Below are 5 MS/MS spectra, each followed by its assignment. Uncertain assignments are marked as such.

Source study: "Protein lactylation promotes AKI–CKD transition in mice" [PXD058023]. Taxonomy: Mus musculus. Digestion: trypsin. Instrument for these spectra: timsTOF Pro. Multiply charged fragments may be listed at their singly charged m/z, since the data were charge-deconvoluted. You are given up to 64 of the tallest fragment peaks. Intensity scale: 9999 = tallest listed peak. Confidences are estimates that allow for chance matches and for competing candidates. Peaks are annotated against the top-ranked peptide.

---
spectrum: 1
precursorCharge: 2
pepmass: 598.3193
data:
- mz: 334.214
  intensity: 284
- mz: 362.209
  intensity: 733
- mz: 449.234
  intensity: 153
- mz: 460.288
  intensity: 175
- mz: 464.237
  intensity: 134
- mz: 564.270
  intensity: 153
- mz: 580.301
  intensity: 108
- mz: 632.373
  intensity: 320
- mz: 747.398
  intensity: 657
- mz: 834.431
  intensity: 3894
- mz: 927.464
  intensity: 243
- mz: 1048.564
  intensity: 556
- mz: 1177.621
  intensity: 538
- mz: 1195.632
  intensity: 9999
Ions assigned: y4 at 460.29, y6 +TA at 632.37, y7 +D at 747.40, y8 +S at 834.43, y9 +K(hib) at 1048.56, b2 +FK(hib) at 362.21, b3 +S at 449.23, b4 +D at 564.27, a2 at 334.21, precursor at 1195.63
Best match: FK(hib)SDTALTAR
Probability correct: 90%
Modifications: hydroxyisobutyrylation on K2
Bond coverage: 5 of 9
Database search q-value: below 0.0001
Protein match: Cubilin (Cubn, Q9JLB4)

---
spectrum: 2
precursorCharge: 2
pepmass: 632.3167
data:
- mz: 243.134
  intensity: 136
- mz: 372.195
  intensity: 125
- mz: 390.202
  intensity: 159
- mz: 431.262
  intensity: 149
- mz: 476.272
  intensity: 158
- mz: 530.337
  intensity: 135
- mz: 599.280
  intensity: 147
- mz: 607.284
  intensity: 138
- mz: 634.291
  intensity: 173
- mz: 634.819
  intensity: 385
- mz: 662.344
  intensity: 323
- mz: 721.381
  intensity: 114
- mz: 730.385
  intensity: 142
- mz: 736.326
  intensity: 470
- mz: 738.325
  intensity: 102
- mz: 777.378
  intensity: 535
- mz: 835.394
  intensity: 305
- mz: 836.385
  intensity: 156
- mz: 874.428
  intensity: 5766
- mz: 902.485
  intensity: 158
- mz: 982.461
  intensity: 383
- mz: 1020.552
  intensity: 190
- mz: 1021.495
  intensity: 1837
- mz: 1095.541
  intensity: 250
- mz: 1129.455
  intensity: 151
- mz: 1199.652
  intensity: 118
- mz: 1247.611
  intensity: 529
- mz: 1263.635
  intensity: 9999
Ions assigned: y3 +K(lac)EK at 476.27, y4 +W at 662.34, y5 +D at 777.38, y6 +P at 874.43, y7 +F at 1021.50, b2 +EL at 243.13, b3 +F at 390.20, b3-H2O at 372.20, internal PDWK(lac) at 599.28
Best match: ELFPDWK(lac)EK
Probability correct: 85%
Modifications: lactylation on K7
Bond coverage: 5 of 8
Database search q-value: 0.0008
Protein match: Electron transfer flavoprotein-ubiquinone oxidoreductase, mitochondrial (Etfdh, Q921G7)

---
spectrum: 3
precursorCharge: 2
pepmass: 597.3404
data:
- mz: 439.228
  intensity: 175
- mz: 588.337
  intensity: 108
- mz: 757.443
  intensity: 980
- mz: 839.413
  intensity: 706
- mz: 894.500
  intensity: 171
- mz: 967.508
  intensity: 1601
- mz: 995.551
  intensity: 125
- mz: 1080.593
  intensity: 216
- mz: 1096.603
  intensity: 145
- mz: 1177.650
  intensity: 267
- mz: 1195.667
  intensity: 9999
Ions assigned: y6 at 839.41, y7 +K at 967.51, y8 +I at 1080.59, precursor-H2O^2+ at 588.34
Best match: LIKGEK(hib)YEK
Probability correct: 35%

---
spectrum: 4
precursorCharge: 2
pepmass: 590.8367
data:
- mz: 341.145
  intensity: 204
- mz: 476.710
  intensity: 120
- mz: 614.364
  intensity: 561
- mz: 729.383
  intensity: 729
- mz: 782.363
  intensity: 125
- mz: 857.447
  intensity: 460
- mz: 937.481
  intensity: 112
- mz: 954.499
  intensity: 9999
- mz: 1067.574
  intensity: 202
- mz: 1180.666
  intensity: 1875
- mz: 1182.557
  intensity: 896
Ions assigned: y4 at 614.36, y5 +D at 729.38, y6 +Q at 857.45, y7 +P at 954.50, y8 +L at 1067.57, y7-NH3 at 937.48, precursor at 1180.67, internal PQD at 341.15
Best match: LLPQDPQK(hib)R
Probability correct: 90%
Modifications: hydroxyisobutyrylation on K8
Bond coverage: 5 of 8
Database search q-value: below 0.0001
Protein match: Maleylacetoacetate isomerase (Gstz1, Q9WVL0)

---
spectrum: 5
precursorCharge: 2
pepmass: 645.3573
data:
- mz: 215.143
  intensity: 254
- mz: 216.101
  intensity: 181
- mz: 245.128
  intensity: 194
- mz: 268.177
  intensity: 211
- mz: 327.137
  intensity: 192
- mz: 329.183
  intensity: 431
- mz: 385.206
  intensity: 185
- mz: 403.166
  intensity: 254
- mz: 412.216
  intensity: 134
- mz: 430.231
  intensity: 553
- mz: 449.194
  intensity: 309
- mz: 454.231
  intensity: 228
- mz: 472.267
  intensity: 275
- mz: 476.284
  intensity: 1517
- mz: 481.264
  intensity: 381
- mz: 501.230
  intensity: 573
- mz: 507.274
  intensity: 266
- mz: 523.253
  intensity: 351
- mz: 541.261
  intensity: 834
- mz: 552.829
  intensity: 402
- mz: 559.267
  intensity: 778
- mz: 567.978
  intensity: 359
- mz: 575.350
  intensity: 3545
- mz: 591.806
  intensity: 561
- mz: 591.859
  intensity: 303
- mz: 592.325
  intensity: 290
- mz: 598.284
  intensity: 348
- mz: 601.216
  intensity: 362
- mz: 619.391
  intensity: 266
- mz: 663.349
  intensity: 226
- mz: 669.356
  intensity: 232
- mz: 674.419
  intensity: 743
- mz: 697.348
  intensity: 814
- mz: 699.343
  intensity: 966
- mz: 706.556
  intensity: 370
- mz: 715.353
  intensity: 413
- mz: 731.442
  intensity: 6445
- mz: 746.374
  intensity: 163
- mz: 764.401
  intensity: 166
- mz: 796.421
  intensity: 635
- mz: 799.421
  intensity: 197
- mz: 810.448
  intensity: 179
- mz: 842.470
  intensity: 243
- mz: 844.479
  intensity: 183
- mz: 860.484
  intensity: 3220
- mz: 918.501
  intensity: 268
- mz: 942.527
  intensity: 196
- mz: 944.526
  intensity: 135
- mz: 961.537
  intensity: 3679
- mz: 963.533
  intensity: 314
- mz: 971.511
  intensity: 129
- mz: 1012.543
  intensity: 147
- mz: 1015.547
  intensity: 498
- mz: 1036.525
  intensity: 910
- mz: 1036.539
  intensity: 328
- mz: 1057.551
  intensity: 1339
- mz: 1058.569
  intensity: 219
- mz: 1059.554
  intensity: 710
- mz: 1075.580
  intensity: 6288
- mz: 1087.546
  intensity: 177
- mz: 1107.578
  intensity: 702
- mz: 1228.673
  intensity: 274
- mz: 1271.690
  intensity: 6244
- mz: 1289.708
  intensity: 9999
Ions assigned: y3 +K(hib)SR at 476.28, y4 +V at 575.35, y5 +V at 674.42, y6 +G at 731.44, y7 +E at 860.48, y8 +T at 961.54, y8^2+ at 481.26, y9 +N at 1075.58, b3 +TLN at 329.18, b4 +T at 430.23, b5 +E at 559.27, b7 +GV at 715.35, y2-NH3 at 245.13, y7-H2O at 842.47, y8-H2O^2+ at 472.27, y9-H2O at 1057.55, y9-NH3 at 1058.57, b4-H2O at 412.22, b5-H2O at 541.26, b6-H2O at 598.28, b7-H2O at 697.35, b8-H2O at 796.42, precursor at 1289.71, internal EGVV at 385.21
Best match: TLNTEGVVK(hib)SR
Probability correct: 90%
Modifications: hydroxyisobutyrylation on K9
Bond coverage: 7 of 10
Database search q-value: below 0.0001
Protein match: Coagulation factor XIII A chain (F13a1, Q8BH61)